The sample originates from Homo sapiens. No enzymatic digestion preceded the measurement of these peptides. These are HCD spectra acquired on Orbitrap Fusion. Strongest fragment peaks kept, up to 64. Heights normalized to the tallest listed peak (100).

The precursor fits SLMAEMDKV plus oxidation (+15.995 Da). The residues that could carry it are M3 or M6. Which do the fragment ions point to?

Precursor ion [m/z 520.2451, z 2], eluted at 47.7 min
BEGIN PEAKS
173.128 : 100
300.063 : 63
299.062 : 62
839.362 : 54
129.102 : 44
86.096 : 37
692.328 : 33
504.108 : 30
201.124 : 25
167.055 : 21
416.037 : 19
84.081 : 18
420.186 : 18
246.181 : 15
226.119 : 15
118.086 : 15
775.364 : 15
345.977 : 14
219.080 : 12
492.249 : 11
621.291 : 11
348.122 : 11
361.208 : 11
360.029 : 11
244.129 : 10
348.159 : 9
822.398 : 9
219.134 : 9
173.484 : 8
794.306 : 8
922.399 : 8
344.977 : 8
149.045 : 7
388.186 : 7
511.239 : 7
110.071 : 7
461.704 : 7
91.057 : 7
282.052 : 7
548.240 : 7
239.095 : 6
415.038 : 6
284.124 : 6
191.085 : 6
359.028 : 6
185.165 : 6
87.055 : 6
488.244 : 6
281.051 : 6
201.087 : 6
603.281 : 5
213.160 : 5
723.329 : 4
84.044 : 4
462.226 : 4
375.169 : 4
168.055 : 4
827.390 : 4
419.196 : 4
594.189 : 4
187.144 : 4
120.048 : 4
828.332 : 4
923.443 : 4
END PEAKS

M3, not M6, is consistent with y4+ at 492.249, y5+ at 621.291 and y6+ at 692.328. It is on M3, making the peptide SLM[Oxidation]AEMDKV.

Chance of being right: 99%
Matched peaks: y1+ at 118.09, y2+ at 246.18, y3+ at 361.21, y4+ at 492.25, y5+ at 621.29, y6+ at 692.33, y7+ at 839.36, y7++ at 420.19, b2+ at 201.12, b3+ at 348.16, b4+ at 419.20, b5+ at 548.24, b7+ at 794.31, b8+ at 922.40, b8++ at 461.70, y5-H2O+ at 603.28, y7-CH4SO+ at 775.36, y7-CH4SO++ at 388.19, a2+ at 173.13, parent-CH4SO++ at 488.24, parent-H2O++ at 511.24, int M[Oxidation]A-CO at 191.09, int AE at 201.09, int M[Oxidation]A at 219.08, int DK at 244.13, int M[Oxidation]AE at 348.12, int MDK at 375.17, Imm-E-H2O at 84.04, Imm-K-NH3 at 84.08, Imm-L/I at 86.10